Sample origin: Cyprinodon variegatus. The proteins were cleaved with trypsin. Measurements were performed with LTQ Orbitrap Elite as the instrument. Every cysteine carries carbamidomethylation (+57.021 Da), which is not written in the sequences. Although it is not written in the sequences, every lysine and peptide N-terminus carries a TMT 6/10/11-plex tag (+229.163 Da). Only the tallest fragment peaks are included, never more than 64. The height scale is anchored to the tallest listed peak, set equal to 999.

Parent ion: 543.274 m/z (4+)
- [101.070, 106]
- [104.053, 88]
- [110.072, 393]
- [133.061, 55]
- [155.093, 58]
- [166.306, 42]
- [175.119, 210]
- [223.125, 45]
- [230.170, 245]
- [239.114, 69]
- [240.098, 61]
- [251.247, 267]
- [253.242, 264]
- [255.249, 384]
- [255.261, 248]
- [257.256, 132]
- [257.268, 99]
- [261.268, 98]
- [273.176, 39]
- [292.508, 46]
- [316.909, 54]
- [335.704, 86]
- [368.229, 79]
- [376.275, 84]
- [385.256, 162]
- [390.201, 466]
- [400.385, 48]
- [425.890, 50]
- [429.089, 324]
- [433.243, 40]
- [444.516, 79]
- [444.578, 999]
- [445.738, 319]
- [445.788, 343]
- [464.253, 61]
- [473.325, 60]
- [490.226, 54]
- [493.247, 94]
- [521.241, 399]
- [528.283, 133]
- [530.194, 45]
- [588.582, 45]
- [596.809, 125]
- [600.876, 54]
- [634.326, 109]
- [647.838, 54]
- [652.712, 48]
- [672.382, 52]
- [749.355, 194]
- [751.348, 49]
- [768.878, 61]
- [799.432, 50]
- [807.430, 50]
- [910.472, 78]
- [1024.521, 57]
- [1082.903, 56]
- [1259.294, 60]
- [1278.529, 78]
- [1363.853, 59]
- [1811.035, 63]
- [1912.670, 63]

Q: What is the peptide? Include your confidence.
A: CMIDQTHQQEERPIR, 99%

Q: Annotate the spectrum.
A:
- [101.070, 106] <Imm-Q>
- [104.053, 88] <Imm-M>
- [110.072, 393] <Imm-H>
- [133.061, 55] <unassigned>
- [155.093, 58] <unassigned>
- [166.306, 42] <unassigned>
- [175.119, 210] <y1>
- [223.125, 45] <unassigned>
- [230.170, 245] <tag ion>
- [239.114, 69] <unassigned>
- [240.098, 61] <unassigned>
- [251.247, 267] <unassigned>
- [253.242, 264] <unassigned>
- [255.249, 384] <unassigned>
- [255.261, 248] <unassigned>
- [257.256, 132] <unassigned>
- [257.268, 99] <unassigned>
- [261.268, 98] <unassigned>
- [273.176, 39] <unassigned>
- [292.508, 46] <unassigned>
- [316.909, 54] <unassigned>
- [335.704, 86] <y5^2>
- [368.229, 79] <y3-NH3>
- [376.275, 84] <unassigned>
- [385.256, 162] <y3>
- [390.201, 466] <b1>
- [400.385, 48] <unassigned>
- [425.890, 50] <unassigned>
- [429.089, 324] <unassigned>
- [433.243, 40] <unassigned>
- [444.516, 79] <unassigned>
- [444.578, 999] <unassigned>
- [445.738, 319] <unassigned>
- [445.788, 343] <unassigned>
- [464.253, 61] <y7^2>
- [473.325, 60] <unassigned>
- [490.226, 54] <unassigned>
- [493.247, 94] <a2>
- [521.241, 399] <b2>
- [528.283, 133] <y8^2>
- [530.194, 45] <unassigned>
- [588.582, 45] <unassigned>
- [596.809, 125] <y9^2>
- [600.876, 54] <unassigned>
- [634.326, 109] <b3>
- [647.838, 54] <unassigned>
- [652.712, 48] <unassigned>
- [672.382, 52] <unassigned>
- [749.355, 194] <b4>
- [751.348, 49] <unassigned>
- [768.878, 61] <y12^2>
- [799.432, 50] <unassigned>
- [807.430, 50] <unassigned>
- [910.472, 78] <y7-NH3>
- [1024.521, 57] <unassigned>
- [1082.903, 56] <unassigned>
- [1259.294, 60] <unassigned>
- [1278.529, 78] <unassigned>
- [1363.853, 59] <unassigned>
- [1811.035, 63] <unassigned>
- [1912.670, 63] <unassigned>

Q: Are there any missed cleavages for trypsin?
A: No site was missed.

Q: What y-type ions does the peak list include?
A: y1, y3, y5, y7, y8, y9 and y12.

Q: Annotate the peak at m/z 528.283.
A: The ion observed at m/z 528.283 is y8^2. It represents the last 8 residues (QQEERPIR), charge 2+.